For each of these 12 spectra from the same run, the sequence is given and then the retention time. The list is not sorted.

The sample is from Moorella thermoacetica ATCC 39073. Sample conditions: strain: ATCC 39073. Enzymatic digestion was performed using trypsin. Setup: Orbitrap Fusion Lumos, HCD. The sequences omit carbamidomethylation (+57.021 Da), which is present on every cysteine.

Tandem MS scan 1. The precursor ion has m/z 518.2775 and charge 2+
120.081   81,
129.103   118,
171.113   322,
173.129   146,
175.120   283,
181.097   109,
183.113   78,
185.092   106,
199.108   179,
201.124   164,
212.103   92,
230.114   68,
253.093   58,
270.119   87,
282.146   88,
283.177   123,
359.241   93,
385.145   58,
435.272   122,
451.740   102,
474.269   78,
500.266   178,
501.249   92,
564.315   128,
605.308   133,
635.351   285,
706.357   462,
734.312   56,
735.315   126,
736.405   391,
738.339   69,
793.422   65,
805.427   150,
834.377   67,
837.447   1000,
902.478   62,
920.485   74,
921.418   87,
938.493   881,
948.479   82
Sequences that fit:
* PTTTAEFIR (confident, 99%)
Fragment annotation: immonium F 120.08, a_2 171.11, y_1 175.12, b_2-H2O 181.10, b_2 199.11, b_3-H2O 282.15, y_3 435.27, y_4 564.32, y_5 635.35, y_6 736.41, y_7 837.45, y_8-H2O 920.49, y_8 938.49
Probable co-eluting peptide: AGTVTMDIAR (2+, m/z 517.77): b_3 230.11, y_3 359.24, y_4 474.27, y_5 605.31, y_6 706.36, y_7 805.43
tR = 34.7 min

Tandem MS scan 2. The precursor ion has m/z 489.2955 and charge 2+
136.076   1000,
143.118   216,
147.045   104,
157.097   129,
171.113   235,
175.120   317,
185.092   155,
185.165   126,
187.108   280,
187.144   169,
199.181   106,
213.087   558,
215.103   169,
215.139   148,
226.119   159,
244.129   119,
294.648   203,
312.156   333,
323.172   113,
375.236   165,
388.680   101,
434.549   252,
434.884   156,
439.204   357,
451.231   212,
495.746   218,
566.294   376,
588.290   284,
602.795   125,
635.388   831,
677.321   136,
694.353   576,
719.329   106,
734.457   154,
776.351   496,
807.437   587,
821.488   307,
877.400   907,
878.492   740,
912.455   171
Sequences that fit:
* VGSVFLLSR (confident, 99%)
Fragment annotation: b_2 157.10, y_1 175.12, b_3-H2O 226.12, b_3 244.13, y_3 375.24, y_5 635.39, y_6 734.46, y_7 821.49
Probable co-eluting peptide: YPDVITGMHFER (3+, m/z 488.90): y_3 451.23, y_4 588.29, y_5 719.33, y_6 776.35, y_7 877.40
tR = 65.5 min

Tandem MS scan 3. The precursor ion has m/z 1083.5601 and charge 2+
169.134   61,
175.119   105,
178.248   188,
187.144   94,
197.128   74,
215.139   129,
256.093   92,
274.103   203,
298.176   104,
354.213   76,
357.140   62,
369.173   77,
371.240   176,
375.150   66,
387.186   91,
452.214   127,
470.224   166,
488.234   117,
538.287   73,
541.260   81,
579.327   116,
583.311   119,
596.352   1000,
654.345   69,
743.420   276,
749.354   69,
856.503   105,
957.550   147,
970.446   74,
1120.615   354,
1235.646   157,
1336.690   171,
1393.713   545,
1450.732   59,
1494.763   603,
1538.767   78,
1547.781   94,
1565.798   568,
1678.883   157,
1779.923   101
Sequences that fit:
* GDTLTLATGTDYTLFPGAPVR (confident, 99%)
Fragment annotation: internal-PV-CO 169.13, y_1 175.12, internal-TL-CO 187.14, internal-PV 197.13, internal-TL 215.14, b_3-H2O 256.09, b_3 274.10, y_3-NH3 354.21, b_4-H2O 369.17, y_3 371.24, internal-TGTD 375.15, b_4 387.19, b_5-H2O 470.22, b_5 488.23, y_6-NH3 579.33, b_6-H2O 583.31, y_6 596.35, b_7-H2O 654.35, y_7 743.42, y_8 856.50, y_9 957.55, y_10 1120.62, y_11 1235.65, y_12 1336.69, y_13 1393.71, y_14 1494.76, y_15-H2O 1547.78, y_15 1565.80, y_16 1678.88, y_17 1779.92
tR = 100.9 min

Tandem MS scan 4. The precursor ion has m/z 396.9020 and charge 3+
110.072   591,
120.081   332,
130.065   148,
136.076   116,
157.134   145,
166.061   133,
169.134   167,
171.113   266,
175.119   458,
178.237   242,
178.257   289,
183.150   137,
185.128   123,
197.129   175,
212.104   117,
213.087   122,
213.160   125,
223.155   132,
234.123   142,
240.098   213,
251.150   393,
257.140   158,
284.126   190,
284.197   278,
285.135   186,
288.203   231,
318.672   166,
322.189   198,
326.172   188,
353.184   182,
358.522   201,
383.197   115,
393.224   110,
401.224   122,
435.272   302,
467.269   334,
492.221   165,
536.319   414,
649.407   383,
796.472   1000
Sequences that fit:
* AALHFLTFLR (confident, 99%)
Fragment annotation: immonium H 110.07, immonium F 120.08, internal-AL-CO 157.13, y_1 175.12, internal-AL 185.13, internal-LH-CO 223.16, internal-LH 251.15, internal-HF-CO 257.14, internal-HF 285.14, y_2 288.20, internal-ALH 322.19, b_4 393.22, y_3 435.27, y_7++ 467.27, y_4 536.32, y_5 649.41, y_6 796.47
tR = 83.9 min

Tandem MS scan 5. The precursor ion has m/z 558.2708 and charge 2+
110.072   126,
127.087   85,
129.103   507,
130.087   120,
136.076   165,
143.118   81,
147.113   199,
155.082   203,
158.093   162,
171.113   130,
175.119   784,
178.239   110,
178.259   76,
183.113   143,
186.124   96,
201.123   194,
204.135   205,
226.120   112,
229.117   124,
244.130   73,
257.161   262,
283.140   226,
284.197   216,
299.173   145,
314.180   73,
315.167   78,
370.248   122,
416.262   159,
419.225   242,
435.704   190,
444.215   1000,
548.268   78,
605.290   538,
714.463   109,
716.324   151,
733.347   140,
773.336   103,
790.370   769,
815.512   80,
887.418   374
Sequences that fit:
* LDPGQGESQGK (confident, 99%)
Fragment annotation: internal-PG-CO 127.09, y_1-H2O 129.10, y_1-NH3 130.09, y_1 147.11, internal-PG 155.08, y_2-H2O 186.12, a_2 201.12, y_2 204.14, b_2 229.12, internal-PGQ 283.14, y_3-NH3 315.17, y_4 419.23, y_9-NH3++ 435.70, y_9++ 444.22, y_5 548.27, y_6 605.29, y_7-NH3 716.32, y_7 733.35, y_8-NH3 773.34, y_8 790.37, y_9 887.42
tR = 11.9 min

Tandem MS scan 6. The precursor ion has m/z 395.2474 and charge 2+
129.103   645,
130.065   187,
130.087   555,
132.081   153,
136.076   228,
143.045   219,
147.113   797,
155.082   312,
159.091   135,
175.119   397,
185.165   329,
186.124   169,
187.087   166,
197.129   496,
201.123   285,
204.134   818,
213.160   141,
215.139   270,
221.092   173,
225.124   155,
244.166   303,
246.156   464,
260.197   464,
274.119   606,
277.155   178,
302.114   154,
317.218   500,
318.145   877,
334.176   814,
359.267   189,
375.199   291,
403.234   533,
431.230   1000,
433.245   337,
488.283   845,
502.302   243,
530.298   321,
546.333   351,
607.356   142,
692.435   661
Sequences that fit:
* LYGPVIK (probable, 85%)
* anything else (unlikely, 15%)
Fragment annotation: y_1-H2O 129.10, y_1-NH3 130.09, immonium Y 136.08, y_1 147.11, y_2 260.20, b_2 277.16, internal-YGP 318.15, b_3 334.18, y_3 359.27, a_4 403.23, b_4 431.23, a_5 502.30, b_5 530.30
tR = 49.5 min

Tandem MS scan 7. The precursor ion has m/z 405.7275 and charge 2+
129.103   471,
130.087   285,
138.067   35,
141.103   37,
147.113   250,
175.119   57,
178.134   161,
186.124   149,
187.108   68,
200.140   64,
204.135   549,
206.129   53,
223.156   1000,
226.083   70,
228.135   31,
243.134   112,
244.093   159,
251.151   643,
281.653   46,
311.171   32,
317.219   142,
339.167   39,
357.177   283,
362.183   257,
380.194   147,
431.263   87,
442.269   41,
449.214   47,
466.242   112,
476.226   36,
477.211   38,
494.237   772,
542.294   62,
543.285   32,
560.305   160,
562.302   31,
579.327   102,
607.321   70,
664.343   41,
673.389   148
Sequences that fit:
* HIENIGK (confident, 99%)
Fragment annotation: y_1-H2O 129.10, y_1-NH3 130.09, y_1 147.11, y_2-H2O 186.12, y_2-NH3 187.11, internal-NI-CO 200.14, y_2 204.14, a_2 223.16, internal-EN-H2O 226.08, internal-NI 228.14, internal-IE 243.13, internal-EN 244.09, b_2 251.15, y_3 317.22, internal-IEN-H2O 339.17, internal-IEN 357.18, b_3-H2O 362.18, b_3 380.19, y_4 431.26, a_4 466.24, b_4-H2O 476.23, b_4-NH3 477.21, b_4 494.24, y_5-H2O 542.29, y_5 560.31, a_5 579.33, b_5 607.32, b_6 664.34, y_6 673.39
tR = 10.7 min

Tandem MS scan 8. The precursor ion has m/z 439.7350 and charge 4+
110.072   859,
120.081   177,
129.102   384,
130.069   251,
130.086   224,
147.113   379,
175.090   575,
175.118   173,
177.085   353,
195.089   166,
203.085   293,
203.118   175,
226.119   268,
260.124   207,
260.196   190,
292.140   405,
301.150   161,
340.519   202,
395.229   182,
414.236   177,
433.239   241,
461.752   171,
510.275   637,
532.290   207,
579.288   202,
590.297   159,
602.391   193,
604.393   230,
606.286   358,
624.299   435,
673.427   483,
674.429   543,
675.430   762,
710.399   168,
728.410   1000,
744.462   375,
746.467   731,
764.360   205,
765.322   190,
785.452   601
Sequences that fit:
* APQPETIPGHPVHTFK (confident, 99%)
Fragment annotation: immonium H 110.07, immonium F 120.08, y_1-H2O 129.10, y_1-NH3 130.09, y_1 147.11, internal-PGH 292.14, y_9+++ 340.52, y_3 395.23, y_7++ 433.24, y_8++ 461.75, y_9++ 510.28, y_4 532.29, b_6-H2O 606.29, b_6 624.30, y_6-H2O 710.40, y_6 728.41
tR = 25.1 min

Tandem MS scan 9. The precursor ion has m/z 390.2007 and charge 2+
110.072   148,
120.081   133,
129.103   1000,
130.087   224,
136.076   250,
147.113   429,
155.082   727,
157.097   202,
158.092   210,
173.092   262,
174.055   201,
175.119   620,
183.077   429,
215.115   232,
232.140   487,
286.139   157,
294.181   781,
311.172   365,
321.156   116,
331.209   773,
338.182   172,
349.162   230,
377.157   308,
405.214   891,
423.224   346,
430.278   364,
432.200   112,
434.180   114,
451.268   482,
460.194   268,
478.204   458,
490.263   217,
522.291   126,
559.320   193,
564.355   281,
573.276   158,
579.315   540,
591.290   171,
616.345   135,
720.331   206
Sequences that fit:
* EAGVEFK (confident, 99%)
Fragment annotation: immonium F 120.08, y_1-H2O 129.10, y_1-NH3 130.09, y_1 147.11, a_2 173.09, b_2-H2O 183.08, internal-GVE 286.14, y_2 294.18, y_3-H2O 405.21, y_3 423.22, y_4 522.29, y_5 579.32
tR = 21.3 min

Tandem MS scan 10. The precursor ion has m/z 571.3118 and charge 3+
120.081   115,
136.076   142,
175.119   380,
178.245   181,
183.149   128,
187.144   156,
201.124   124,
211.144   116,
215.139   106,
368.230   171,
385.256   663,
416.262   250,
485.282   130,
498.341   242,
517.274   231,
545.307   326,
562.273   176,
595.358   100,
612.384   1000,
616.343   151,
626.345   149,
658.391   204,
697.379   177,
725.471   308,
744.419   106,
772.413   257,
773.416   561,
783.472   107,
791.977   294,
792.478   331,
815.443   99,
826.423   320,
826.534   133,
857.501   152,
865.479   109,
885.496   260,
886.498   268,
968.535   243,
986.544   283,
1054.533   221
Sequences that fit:
* SRPVWAEIDLEAVAR (confident, 99%)
Fragment annotation: y_1 175.12, y_4 416.26, y_5 545.31, b_5 626.35, y_6 658.39, b_6 697.38, y_7 773.42, b_7 826.42, y_8 886.50, b_9 1054.53
Probable co-eluting peptide: GANYRPLLTLNLPIR (3+, m/z 571.01): y_3 385.26, y_4 498.34, b_5 562.27, y_5 612.38, y_6 725.47, b_7 772.41, b_8 885.50, b_9 986.54
tR = 83.6 min

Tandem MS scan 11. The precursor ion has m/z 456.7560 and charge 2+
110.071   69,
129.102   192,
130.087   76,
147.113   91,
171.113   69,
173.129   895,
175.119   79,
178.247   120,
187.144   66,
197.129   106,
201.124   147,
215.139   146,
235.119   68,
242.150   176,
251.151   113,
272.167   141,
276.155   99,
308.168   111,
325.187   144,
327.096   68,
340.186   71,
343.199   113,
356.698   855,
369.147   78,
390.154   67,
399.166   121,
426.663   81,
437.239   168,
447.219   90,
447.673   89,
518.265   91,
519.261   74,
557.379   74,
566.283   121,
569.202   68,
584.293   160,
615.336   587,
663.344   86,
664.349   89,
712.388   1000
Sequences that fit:
* SLPPLEEK (probable, 95%)
Fragment annotation: y_1-H2O 129.10, y_1-NH3 130.09, y_1 147.11, a_2 173.13, b_2 201.12, y_2 276.16, y_5++ 308.17, internal-PLE 340.19, y_6++ 356.70, internal-PPLE 437.24, internal-PPLEE 566.28, y_5 615.34, y_6 712.39
tR = 31.0 min

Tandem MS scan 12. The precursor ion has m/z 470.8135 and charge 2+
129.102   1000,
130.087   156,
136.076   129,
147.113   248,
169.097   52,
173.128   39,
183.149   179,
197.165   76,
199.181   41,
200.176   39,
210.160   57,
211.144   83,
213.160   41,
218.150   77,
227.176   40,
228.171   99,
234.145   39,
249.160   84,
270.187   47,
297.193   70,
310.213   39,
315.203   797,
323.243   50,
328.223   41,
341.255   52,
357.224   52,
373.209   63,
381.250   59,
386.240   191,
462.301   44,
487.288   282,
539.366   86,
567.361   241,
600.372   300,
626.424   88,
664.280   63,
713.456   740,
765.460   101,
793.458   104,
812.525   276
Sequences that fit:
* KVIITAPAK (confident, 99%)
Fragment annotation: y_1-H2O 129.10, y_1-NH3 130.09, y_1 147.11, internal-AP 169.10, internal-II-CO 199.18, a_2 200.18, b_2-H2O 210.16, b_2-NH3 211.14, internal-VI 213.16, y_2 218.15, internal-II 227.18, b_2 228.17, y_3-H2O 297.19, internal-IIT-H2O 310.21, y_3 315.20, b_3-H2O 323.24, internal-IIT 328.22, b_3 341.26, y_4 386.24, parent-NH3++ 462.30, y_5 487.29, y_6 600.37, b_6 626.42, y_7 713.46, y_8 812.53
Probable co-eluting peptide: SLRPLPEK (2+, m/z 470.29): b_3 357.22, y_3 373.21, b_5 567.36, b_7 793.46
tR = 15.5 min